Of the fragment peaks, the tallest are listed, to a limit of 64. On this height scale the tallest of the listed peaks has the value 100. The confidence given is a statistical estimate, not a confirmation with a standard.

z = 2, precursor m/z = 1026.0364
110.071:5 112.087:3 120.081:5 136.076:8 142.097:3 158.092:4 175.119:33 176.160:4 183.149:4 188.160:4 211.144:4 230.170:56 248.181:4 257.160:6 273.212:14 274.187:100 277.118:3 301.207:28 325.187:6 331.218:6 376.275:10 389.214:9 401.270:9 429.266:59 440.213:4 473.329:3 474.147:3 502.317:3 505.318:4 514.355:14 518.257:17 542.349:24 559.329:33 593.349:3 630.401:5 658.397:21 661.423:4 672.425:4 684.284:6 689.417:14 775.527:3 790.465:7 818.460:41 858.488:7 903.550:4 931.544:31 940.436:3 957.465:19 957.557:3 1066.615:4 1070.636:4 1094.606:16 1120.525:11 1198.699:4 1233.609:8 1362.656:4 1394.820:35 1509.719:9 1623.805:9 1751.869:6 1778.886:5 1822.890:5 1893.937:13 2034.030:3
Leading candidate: (+229.16)-AQIFELYPLNDEDVR (99%)
PTMs: a TMT 6/10/11-plex tag on the N-terminus; Elemental formula: C90[13C]4H144N21[15N]O29; Theoretical neutral mass: 2050.0574 Da; Precursor error: +0.4 ppm; Intensity explained: 74%; Precursor neutral mass: 2050.058 Da; Order not fixed by the main ion series: P8-D11
Interpreted peaks:
112.087,immonium R-NH3
120.081,immonium F
136.076,immonium Y
158.092,y1-NH3
175.119,y1
183.149,PL-CO internal
211.144,PL internal
230.170,cleaved tag
257.160,y2-NH3
273.212,a1
274.187,y2
277.118,FE internal
301.207,b1
325.187,PLN internal
389.214,y3
401.270,a2
429.266,b2
440.213,PLND internal
474.147,NDED internal
514.355,a3
518.257,y4
542.349,b3
661.423,a4
684.284,PLNDED internal
689.417,b4
790.465,a5
818.460,b5
903.550,a6
931.544,b6
940.436,y8-NH3
957.465,y8
1066.615,a7
1094.606,b7
1120.525,y9
1233.609,y10
1362.656,y11
1509.719,y12

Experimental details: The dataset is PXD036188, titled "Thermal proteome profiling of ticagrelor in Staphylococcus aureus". Organism of origin: Staphylococcus aureus. Experimental condition: tmt mix: ticagrelor doses and temperatures (2D thermal proteome profiling). Digestion was done with trypsin. Acquired on Q Exactive.